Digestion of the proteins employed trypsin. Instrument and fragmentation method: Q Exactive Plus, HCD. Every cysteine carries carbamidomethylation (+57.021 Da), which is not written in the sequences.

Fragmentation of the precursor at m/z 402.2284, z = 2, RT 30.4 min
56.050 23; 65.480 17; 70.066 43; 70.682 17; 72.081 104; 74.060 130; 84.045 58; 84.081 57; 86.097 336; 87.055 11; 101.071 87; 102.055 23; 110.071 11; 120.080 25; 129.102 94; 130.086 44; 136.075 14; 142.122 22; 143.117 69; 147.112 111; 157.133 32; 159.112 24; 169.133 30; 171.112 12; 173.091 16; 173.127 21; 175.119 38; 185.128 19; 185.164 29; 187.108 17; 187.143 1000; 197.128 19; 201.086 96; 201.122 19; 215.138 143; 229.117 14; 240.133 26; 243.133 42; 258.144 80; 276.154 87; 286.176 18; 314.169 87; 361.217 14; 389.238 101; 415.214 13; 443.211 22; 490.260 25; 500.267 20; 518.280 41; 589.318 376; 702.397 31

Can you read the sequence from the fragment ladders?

The precursor is at m/z 402.2284, its charge is 2+, and its neutral mass is 802.442 Da.

y fragments, read from the C-terminus, starting with one water and one proton (19.018):
y1 147.112: +128.094 = K
y2 276.154: +129.042 = E
y3 389.238: +113.084 = L/I
y4 518.280: +129.042 = perhaps E
y5 589.318: +71.038 = A
y6 702.397: +113.079 = L/I
Mass difference, last y ion to MH+: 101.05 = T

Start at 1.007 (a proton) and follow the b series from the N-terminus:
b2 215.138: +214.131 = possibly L/I + T
b3 286.176: +71.038 = A
b4 415.214: +129.038 = perhaps E
Step from the final b ion to the whole peptide (MH+ - H2O): 370.22 = a stretch that the mass alone does not identify

These singly charged ions give only part of the sequence: TLA[gap 129.038]LEK. I and L are not distinguished.

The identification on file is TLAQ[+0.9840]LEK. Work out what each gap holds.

129.038 Da is Q[+0.9840], whose residues add up to 129.043.
The peptide's calculated mass is 802.444 Da.

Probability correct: 99%
Explained peaks: y(1) 147.112; y(2) 276.154; y(3) 389.238; y(4) 518.280; y(5) 589.318; y(6) 702.397; b(2) 215.138; b(3) 286.176; b(4) 415.214; y(1)-H2O 129.102; y(1)-NH3 130.086; y(2)-H2O 258.144; y(4)-H2O 500.267; b(2)-H2O 197.128; a(1) 74.060; a(2) 187.143; int LA-CO 157.133; int AQ[+0.9840]-CO 173.091; int LA 185.128; int AQ[+0.9840] 201.086; int Q[+0.9840]L 243.133; int LAQ[+0.9840] 314.169; int AQ[+0.9840]LE 443.211; immonium E-H2O 84.045; immonium K-NH3 84.081; immonium L/I 86.097; immonium E 102.055